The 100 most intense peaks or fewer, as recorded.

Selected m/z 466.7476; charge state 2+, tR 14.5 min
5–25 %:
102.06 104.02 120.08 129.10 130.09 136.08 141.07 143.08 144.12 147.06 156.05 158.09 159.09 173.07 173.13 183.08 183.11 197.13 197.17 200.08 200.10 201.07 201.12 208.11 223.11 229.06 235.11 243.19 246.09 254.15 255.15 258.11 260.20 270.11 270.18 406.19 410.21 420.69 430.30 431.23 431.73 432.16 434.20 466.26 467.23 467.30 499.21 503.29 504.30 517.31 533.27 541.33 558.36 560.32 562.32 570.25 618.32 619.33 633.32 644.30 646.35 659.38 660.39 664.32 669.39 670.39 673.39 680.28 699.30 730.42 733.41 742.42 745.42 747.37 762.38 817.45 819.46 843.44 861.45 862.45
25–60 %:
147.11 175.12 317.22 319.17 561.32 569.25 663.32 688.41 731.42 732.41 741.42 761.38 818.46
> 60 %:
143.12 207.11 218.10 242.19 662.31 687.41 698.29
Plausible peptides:
- AC[Propionamide]EQIGLK (highly likely)
Mods: propionamide on C2
Error: +1.0 ppm
Intensity explained: 30%
Backbone bonds with an ion: 7 of 7
Neutral mass: 931.481 Da
Peak identities:
mz,ion
147.11,y1
260.20,y2
317.22,y3
430.30,y4
558.36,y5
687.41,y6
861.45,y7
431.23,y7++
246.09,b2
129.10,y1-H2O
130.09,y1-NH3
242.19,y2-H2O
541.33,y5-NH3
669.39,y6-H2O
843.44,y7-H2O
218.10,a2
432.16,int. C[Propionamide]EQ
102.06,imm(E)
243.19,y2-H2O M+1
431.73,y7++ M+1
670.39,y6-H2O M+1
688.41,y6 M+1
862.45,y7 M+1

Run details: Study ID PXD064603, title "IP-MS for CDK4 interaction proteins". Biological source: Homo sapiens. Conditions of this sample: strain: HEK-293T; material: cells; genotype: Flag empty vector; treatment: anti-Flag immunoprecipitation; time: 48 h after transfection; extract: Flag M2-agarose pull-down, SDS-PAGE. For digestion, trypsin was used. Run on Orbitrap Fusion Lumos, fragmented with HCD.